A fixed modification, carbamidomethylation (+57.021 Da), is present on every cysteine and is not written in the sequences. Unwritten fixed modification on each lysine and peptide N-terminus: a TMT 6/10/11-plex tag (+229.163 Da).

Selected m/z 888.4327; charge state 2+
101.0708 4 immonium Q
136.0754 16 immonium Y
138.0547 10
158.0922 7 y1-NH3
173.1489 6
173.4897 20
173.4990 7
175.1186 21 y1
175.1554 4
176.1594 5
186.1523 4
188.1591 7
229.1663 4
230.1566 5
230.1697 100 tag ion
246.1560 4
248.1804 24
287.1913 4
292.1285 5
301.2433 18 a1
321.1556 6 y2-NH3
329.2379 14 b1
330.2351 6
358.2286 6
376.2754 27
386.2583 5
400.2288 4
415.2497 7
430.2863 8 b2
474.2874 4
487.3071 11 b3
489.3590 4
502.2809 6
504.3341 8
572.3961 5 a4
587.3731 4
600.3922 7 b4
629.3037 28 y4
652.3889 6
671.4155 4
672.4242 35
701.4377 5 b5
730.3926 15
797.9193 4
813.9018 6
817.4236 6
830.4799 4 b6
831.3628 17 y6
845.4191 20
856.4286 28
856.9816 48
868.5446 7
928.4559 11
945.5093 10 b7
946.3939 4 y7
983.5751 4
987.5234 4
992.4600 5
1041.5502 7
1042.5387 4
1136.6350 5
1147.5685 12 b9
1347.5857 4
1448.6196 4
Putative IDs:
1. VTGLTEN[Deamidated]SDYQYR (99%)
Formula: C74[13C]4H119N18[15N]O28
Precursor error: -3.8 ppm
Share of listed intensity explained: 42%
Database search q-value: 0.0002
Observed mass: 1774.851 Da

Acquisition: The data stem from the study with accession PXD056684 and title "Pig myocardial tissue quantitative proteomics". The specimen is from Sus scrofa domesticus. Conditions of this sample: strain: Large White; material: myocardial tissue. Protease: trypsin. Instrument: Orbitrap Fusion; fragmentation: HCD.